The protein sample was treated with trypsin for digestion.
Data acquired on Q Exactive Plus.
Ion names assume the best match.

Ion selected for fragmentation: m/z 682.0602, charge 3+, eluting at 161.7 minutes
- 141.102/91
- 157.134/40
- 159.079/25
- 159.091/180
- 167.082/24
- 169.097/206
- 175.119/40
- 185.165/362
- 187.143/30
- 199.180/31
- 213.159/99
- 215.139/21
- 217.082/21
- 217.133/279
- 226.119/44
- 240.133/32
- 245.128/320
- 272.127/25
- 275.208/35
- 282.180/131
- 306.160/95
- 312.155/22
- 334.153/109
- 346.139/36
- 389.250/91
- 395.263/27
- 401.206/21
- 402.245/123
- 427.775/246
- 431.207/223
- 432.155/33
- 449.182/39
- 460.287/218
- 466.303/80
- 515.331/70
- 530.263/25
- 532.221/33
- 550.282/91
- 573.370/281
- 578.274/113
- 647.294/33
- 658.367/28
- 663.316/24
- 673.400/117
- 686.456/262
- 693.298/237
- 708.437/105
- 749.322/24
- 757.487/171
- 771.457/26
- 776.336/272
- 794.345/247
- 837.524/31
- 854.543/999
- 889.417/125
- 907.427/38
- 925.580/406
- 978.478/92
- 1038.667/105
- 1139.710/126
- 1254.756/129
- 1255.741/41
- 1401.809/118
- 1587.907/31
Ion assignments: 275.208 y2 +KK; 389.250 y3 +N; 460.287 y4 +A; 573.370 y5 +L; 686.456 y6 +I; 757.487 y7 +A; 854.543 y8 +P; 427.775 y8(2+); 925.580 y9 +A; 1038.667 y10 +I; 1139.710 y11 +T; 1401.809 y13 +FD; 213.159 b2 +VL; 837.524 y8-17; 185.165 a2; 141.102 internal AP-28; 169.097 internal AP; 187.143 internal TI-28; 215.139 internal TI; 217.082 internal DT; 217.133 internal PF-28; 240.133 internal APA; 245.128 internal PF; 282.180 internal IAP; 306.160 internal FW-28; 334.153 internal FW; 395.263 internal PAIL; 401.206 internal DTIA; 431.207 internal PFW; 449.182 internal WFD; 466.303 internal PAILA; 578.274 internal PFWF; 693.298 internal PFWFD; 794.345 internal PFWFDT; 159.091 imm(W)
Candidate peptides:
- VLPFWFDTIAPAILANKK - secure
Molecular formula: C101H154N22O23
Monoisotopic mass: 2043.1557 Da
Precursor error: +1.5 ppm
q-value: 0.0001
Source protein: Phosphoglycerate mutase (PBANKA_0928100, A0A509ALW3)
Species: Plasmodium berghei
Order taken from the database: V1-L2, P3-W5, F6-D7